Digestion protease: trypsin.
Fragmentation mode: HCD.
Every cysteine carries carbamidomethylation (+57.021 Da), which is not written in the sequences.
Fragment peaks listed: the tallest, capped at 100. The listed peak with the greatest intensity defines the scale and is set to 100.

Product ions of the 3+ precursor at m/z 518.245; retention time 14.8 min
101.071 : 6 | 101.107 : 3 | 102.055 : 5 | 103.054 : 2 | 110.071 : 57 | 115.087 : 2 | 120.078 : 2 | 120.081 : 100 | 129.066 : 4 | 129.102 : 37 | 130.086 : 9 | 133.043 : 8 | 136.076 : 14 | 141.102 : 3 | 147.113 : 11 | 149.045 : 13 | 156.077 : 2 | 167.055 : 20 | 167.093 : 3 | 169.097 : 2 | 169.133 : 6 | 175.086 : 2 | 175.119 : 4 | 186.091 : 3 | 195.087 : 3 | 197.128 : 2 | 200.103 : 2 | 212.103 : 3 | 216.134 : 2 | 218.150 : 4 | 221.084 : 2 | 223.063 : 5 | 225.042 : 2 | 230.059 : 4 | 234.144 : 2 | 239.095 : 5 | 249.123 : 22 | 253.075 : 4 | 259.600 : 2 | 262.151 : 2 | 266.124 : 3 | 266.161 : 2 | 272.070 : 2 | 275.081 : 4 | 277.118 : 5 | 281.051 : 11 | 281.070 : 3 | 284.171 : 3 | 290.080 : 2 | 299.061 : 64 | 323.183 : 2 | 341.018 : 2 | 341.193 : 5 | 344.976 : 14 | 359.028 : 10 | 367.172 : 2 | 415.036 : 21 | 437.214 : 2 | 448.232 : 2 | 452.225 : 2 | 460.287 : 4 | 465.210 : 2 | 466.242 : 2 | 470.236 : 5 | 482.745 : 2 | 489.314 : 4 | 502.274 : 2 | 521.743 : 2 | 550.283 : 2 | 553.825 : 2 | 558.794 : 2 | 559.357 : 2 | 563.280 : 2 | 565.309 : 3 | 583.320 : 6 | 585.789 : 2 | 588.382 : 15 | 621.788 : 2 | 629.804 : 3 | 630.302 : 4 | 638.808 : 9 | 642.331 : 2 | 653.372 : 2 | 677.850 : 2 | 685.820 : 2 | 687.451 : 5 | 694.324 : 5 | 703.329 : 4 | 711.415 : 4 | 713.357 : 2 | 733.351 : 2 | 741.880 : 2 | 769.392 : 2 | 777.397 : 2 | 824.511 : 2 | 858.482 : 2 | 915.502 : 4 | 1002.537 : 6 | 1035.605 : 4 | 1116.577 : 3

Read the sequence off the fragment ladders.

Converting the precursor at m/z 518.245 (3+) to neutral mass gives 1551.713 Da.

Starting from water plus a proton (19.018), the y series reads from the C-terminus:
y1 147.113: +128.095 = K
y2 284.171: +137.058 = H
y3 341.193: +57.022 = G
y4 470.236: +129.043 = E
y5 583.320: +113.084 = L/I
y6 711.415: +128.095 = K
y7 858.482: +147.067 = F
y8 915.502: +57.020 = G
y9 1002.537: +87.035 = S
y10 1116.577: +114.040 = N
Delta (MH+ - last y): 436.14 = a stretch that the mass alone does not identify

Sequence with mass gaps: <436.14>NSGFKLEGHK. Any L could be I.

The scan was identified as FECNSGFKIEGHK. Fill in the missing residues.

436.14 = FEC[Carbamidomethyl] (calculated 436.142)
Total: 1551.714 Da calculated, 1551.713 Da from the precursor.

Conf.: near certain, 99%
Annotation: immonium K (101.107) | immonium E (102.055) | immonium H (110.071) | immonium F (120.081) | y1-H2O (129.102) | y1-NH3 (130.086) | immonium C(cam) (133.043) | y1 (147.113) | internal GH-CO (167.093) | internal GH (195.087) | a2 (249.123) | y2-H2O (266.161) | internal EC-H2O (272.070) | internal CN (275.081) | b2 (277.118) | y2 (284.171) | internal EC (290.080) | y3-H2O (323.183) | y3 (341.193) | internal IEGH (437.214) | y4-H2O (452.225) | y4 (470.236) | y10-NH3 2+ (550.283) | y10 2+ (558.794) | y5-H2O (565.309) | y5 (583.320) | y11-H2O 2+ (629.804) | y11 2+ (638.808) | y12-H2O 2+ (694.324) | y12 2+ (703.329) | y6 (711.415) | y7 (858.482) | y8 (915.502) | y9 (1002.537) | y10 (1116.577)